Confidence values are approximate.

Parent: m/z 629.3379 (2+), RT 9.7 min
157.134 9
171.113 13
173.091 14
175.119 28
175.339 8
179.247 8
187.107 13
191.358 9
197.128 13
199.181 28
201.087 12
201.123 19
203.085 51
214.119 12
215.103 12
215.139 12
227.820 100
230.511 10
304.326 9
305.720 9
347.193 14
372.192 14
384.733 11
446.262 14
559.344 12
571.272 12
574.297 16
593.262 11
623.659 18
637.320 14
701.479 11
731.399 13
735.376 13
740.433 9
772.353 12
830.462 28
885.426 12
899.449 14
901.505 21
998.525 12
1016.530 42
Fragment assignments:
mz,ion
347.193,y3
446.262,y4
559.344,y5
830.462,y8
901.505,y9
1016.530,y10
998.525,y10-H2O
Sequence: AAVDAGDVIVAEK
Posterior probability: 0.99
PTMs: none
Elemental formula: C54H92N14O20
Theoretical neutral mass: 1256.6612 Da
Matched intensity: 20%
Bonds covered: 6 of 12

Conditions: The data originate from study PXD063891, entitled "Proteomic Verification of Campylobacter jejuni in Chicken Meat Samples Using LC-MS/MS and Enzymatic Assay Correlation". Protease used: trypsin. Spectrometer: Orbitrap Exploris 240.